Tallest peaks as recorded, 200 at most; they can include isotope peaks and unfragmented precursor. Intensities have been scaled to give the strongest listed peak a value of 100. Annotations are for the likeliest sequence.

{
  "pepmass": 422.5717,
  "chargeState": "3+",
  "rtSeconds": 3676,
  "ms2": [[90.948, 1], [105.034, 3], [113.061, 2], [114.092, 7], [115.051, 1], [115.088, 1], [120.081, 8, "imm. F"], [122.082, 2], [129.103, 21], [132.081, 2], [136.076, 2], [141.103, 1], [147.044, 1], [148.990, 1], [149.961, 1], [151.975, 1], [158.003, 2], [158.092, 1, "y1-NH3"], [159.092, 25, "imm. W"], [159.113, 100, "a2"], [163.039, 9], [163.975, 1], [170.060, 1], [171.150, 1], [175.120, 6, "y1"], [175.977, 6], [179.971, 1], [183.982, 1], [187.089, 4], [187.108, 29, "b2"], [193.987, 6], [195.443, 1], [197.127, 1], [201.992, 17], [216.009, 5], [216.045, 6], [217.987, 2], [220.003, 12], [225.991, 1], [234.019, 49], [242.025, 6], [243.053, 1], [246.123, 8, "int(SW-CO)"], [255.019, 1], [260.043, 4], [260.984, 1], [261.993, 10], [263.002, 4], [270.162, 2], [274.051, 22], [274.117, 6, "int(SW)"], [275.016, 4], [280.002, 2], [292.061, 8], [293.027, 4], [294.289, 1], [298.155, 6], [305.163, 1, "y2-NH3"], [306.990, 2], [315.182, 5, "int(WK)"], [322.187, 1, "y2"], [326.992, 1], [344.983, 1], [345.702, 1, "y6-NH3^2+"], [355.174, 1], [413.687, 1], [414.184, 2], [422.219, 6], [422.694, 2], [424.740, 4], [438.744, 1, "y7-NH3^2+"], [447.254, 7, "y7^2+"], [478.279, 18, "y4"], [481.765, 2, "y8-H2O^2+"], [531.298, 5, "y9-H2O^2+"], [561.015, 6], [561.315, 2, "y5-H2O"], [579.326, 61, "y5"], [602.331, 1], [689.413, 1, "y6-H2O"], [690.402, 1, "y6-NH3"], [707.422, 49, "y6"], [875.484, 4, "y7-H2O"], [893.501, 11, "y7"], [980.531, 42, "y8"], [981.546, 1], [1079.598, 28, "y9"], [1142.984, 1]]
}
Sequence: SVVSWKTGVFR
Certainty: 99%
PTMs: none | Theoretical neutral mass: 1264.6928 Da | Intensity explained: 61% | Bond coverage: 8 of 10 | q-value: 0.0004 | From protein: DNA dC->dU-editing enzyme APOBEC-3C (APOBEC3C, Q9NRW3) | Position in protein: 46-56 | Precursor neutral mass: 1264.693 Da | Stretches of unproven order: S1-V2, G8-V9

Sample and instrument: Sample from Homo sapiens. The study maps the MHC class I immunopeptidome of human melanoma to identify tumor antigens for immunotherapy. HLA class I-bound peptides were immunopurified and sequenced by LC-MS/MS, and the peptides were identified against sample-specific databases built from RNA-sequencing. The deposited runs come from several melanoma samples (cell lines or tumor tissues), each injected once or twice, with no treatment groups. Sample details: extract: MHC class I immunoprecipitated peptides. The peptides were not produced by a protease digestion step. The data come from orbitrap.